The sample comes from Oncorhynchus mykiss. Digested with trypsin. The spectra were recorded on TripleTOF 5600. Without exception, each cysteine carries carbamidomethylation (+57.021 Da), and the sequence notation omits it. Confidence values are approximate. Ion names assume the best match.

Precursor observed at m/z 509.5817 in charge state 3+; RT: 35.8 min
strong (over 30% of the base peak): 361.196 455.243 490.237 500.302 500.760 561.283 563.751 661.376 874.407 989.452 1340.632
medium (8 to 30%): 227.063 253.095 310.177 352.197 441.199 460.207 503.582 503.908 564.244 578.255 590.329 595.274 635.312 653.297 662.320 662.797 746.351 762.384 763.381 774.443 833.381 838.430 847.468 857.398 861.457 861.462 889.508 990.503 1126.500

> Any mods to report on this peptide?
No.

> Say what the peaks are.
361.196: y2 | 490.237: y3 | 561.283: y4 | 746.351: y6 | 874.407: y7 | 989.452: y8 | 1126.500: y9 | 563.751: y9^2 | 1340.632: y11 | 857.398: y7-NH3 | 635.312: b6-H2O | 763.381: b7-H2O | 503.582: parent-H2O^3 | 503.908: parent-NH3^3 | 352.197: TLH internal

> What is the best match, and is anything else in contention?
SVTLHDQGQAEWR
Certainty: 99%

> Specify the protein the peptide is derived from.
E1 ubiquitin-activating enzyme (A0A8K9X8S8), residues 169 to 181 (other genes whose proteins hold it: 18).